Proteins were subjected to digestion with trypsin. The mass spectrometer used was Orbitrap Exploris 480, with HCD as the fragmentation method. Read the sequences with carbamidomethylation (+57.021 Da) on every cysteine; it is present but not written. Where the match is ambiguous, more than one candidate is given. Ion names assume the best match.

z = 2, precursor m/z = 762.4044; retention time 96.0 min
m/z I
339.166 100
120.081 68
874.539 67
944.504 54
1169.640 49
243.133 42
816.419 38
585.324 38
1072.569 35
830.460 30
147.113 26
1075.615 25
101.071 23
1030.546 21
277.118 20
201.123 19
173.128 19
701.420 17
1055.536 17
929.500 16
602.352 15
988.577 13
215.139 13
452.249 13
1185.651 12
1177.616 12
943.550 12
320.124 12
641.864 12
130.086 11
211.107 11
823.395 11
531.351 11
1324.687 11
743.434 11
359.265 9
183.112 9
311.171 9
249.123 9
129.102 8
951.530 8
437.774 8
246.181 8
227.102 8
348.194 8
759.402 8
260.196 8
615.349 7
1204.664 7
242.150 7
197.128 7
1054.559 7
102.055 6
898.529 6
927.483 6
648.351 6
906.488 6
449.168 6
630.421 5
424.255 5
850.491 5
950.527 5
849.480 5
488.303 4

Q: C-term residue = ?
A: Lysine, symbol K.

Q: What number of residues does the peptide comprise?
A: 13 amino acid residues.

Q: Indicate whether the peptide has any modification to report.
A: Yes. Reportable: cyclisation to pyroglutamate on the N-terminus.

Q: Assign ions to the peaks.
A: {"147.113": "y1", "246.181": "y2", "359.265": "y3", "488.303": "y4", "602.352": "y5", "701.420": "y6", "830.460": "y7", "944.504": "y8", "1072.569": "y9", "1185.651": "y10", "211.107": "b2", "339.166": "b3", "452.249": "b4", "823.395": "b7", "129.102": "y1-H2O", "130.086": "y1-NH3", "585.324": "y5-NH3", "927.483": "y8-NH3", "1054.559": "y9-H2O", "1055.536": "y9-NH3", "648.351": "y11-H2O 2+", "183.112": "a2", "311.171": "a3", "424.255": "a4", "215.139": "EL-CO internal", "242.150": "QL internal", "243.133": "EL internal", "101.071": "Q immonium", "102.055": "E immonium"}

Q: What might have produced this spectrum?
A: [Gln->pyro-Glu]-QVQLQNEVNELVK
Conf.: 0.99
Likely also present: GDFESNPFVTAVLK (2+), giving y2 260.196, b3 320.124, b4 449.168, y5 531.351, y6 630.421, y8 874.539, y9 988.577, y10 1075.615, y11 1204.664